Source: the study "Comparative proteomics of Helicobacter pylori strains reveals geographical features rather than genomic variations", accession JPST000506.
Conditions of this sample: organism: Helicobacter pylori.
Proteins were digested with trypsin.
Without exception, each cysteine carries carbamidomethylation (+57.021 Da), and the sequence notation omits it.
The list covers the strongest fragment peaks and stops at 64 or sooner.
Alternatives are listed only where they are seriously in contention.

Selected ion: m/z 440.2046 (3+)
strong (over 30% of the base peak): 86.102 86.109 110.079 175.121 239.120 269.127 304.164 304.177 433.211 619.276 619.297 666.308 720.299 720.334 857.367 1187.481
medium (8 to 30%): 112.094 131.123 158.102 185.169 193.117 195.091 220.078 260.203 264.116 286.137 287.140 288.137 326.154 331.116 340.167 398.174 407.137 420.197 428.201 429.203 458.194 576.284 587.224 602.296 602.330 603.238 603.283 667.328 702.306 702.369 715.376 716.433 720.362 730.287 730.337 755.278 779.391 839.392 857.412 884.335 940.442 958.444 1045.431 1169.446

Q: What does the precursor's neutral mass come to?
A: The calculation (m/z − 1.00728) × 3 returns 1317.592 Da.

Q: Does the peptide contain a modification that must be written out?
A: No, nothing to report.

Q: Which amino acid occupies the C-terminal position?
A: R, that is, arginine.

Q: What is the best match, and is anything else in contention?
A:
1) ICSTHTWEER (99%)

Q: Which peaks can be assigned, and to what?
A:
- y5, 720.33
- y4, 619.28
- y9-18, 1187.48
- y1, 175.12
- y2, 304.16
- y3, 433.21
- y7, 958.44
- y6, 857.41
- y6^2, 429.20
- y6-18, 839.39
- y6-18^2, 420.20
- y2-17, 287.14
- y7-18, 940.44
- int THT, 340.17

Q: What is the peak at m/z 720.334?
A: m/z 720.334: y5, the last 5 residues (TWEER), charge 1+.